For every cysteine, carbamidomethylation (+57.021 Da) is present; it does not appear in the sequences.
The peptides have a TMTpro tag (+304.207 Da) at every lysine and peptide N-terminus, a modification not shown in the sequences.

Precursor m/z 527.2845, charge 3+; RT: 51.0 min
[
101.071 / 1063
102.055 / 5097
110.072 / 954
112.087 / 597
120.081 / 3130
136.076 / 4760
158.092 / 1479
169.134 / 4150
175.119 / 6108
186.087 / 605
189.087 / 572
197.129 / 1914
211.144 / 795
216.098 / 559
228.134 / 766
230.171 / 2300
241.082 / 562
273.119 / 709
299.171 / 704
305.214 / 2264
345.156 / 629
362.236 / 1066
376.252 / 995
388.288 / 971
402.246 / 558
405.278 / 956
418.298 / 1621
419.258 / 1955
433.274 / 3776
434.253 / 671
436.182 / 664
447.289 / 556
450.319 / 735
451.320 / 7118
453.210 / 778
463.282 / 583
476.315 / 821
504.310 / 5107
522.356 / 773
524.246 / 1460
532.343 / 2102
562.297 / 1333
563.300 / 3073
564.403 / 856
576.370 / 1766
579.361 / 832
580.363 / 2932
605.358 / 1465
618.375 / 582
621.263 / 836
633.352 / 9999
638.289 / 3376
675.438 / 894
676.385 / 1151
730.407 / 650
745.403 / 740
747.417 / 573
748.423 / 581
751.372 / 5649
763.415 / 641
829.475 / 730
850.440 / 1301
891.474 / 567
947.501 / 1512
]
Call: GAAEPVLNAYDR
Certainty: secure
Theoretical neutral mass: 1578.8327 Da
Precursor mass error: -0.6 ppm
Bond coverage: 10 of 11
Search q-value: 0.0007
Residues whose order the peaks leave open: Y10-D11
Peaks accounted for:
| m/z | ion |
|---|---|
| 102.055 | imm(E) |
| 112.087 | imm(R-NH3) |
| 136.076 | imm(Y) |
| 158.092 | y1-NH3 |
| 169.134 | internal PV-CO |
| 175.119 | y1 |
| 186.087 | internal NA |
| 197.129 | internal PV |
| 228.134 | internal LN |
| 273.119 | y2-NH3 |
| 299.171 | internal LNA |
| 305.214 | whole tag |
| 362.236 | b1 |
| 405.278 | a2 |
| 433.274 | b2 |
| 436.182 | y3-NH3 |
| 453.210 | y3 |
| 476.315 | a3 |
| 504.310 | b3 |
| 524.246 | y4 |
| 605.358 | a4 |
| 621.263 | y5-NH3 |
| 633.352 | b4 |
| 638.289 | y5 |
| 730.407 | b5 |
| 751.372 | y6 |
| 829.475 | b6 |
| 850.440 | y7 |
| 947.501 | y8 |

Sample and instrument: Sample origin: Arabidopsis thaliana. The sample: material: seedlings; medium: MS solid medium. The digest was prepared with trypsin. Instrument = Q Exactive HF; fragmentation = HCD.